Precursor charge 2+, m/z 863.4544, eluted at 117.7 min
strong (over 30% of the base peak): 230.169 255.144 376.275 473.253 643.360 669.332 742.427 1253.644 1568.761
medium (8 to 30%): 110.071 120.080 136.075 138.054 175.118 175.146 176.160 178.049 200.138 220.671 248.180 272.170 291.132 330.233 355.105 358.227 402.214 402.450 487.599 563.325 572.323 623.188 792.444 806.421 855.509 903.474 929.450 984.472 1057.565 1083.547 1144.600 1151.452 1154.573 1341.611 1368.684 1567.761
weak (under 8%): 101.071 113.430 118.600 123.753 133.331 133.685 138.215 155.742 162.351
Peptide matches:
#1 (tmt)-QDVAVISDSYFPR | 99%
PTMs: a TMT 6/10/11-plex tag on the N-terminus; Theoretical neutral mass: 1724.8936 Da; Explained intensity: 64%; Taxon: Felis catus
Peaks accounted for: 669.33 = y5; 473.25 = b2; 230.17 = whole tag; 742.43 = b5; 1253.64 = y11; 643.36 = b4; 255.14 = y2-NH3; 358.23 = b1; 136.08 = imm. Y; 984.47 = y8; 1057.57 = b8; 572.32 = b3; 1154.57 = y10; 175.12 = y1; 855.51 = b6; 1368.68 = y12; 330.23 = a1; 1083.55 = y9; 120.08 = imm. F; 1144.60 = b9; 402.21 = y3-NH3; 272.17 = y2; 101.07 = imm. Q

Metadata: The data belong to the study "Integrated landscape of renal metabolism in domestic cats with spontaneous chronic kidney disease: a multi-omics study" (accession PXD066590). The sample originates from Felis catus. Sample conditions: material: kidney cortex. Protease for the digest: trypsin. These spectra were measured on Orbitrap Fusion Lumos.